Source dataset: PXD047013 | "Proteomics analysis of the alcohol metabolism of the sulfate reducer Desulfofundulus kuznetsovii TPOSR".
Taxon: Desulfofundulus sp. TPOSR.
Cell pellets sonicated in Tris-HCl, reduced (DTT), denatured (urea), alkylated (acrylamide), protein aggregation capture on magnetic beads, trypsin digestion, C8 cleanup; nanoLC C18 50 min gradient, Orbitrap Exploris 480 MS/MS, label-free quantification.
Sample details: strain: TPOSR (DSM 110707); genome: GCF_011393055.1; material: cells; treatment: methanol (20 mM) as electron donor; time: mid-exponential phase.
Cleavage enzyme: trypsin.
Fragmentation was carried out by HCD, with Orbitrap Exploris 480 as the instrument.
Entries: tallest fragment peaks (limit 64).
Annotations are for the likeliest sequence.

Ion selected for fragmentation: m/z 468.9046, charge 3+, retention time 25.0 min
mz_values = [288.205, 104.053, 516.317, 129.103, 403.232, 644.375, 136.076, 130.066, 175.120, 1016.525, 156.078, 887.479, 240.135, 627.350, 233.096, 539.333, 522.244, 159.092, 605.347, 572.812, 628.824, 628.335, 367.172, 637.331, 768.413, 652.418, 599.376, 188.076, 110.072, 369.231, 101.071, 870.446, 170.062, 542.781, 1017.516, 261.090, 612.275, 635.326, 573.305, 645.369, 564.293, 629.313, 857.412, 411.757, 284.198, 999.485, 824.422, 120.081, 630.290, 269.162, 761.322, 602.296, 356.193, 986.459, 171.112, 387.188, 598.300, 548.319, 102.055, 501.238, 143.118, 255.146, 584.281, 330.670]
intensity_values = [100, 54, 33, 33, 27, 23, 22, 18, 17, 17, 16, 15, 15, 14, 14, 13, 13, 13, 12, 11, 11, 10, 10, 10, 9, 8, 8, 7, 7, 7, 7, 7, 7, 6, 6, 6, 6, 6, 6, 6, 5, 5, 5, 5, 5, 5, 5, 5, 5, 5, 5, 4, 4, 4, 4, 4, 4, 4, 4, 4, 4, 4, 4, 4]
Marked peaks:
| m/z | ion |
|---|---|
| 288.205 | y2 |
| 104.053 | Imm-M |
| 516.317 | y4 |
| 403.232 | y3 |
| 644.375 | y5 |
| 175.120 | y1 |
| 1016.525 | y8 |
| 887.479 | y7 |
| 627.350 | y5-NH3 |
| 233.096 | a2 |
| 159.092 | Imm-W |
| 572.812 | y9++ |
| 628.824 | y10-NH3++ |
| 628.335 | y10-H2O++ |
| 637.331 | y10++ |
| 101.071 | Imm-Q |
| 870.446 | y7-NH3 |
| 261.090 | b2 |
| 564.293 | y9-NH3++ |
| 387.188 | internal-EKE |
| 102.055 | Imm-E |
Possible sequences:
  MEKEGWQLDIR | 99%
Modifications: none | Chemical formula: C61H97N17O19S | Calculated monoisotopic mass: 1403.6867 Da | Intensity explained: 55% | Bonds covered: 9 of 10 | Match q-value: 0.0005 | Residues whose order the peaks leave open: G5-W6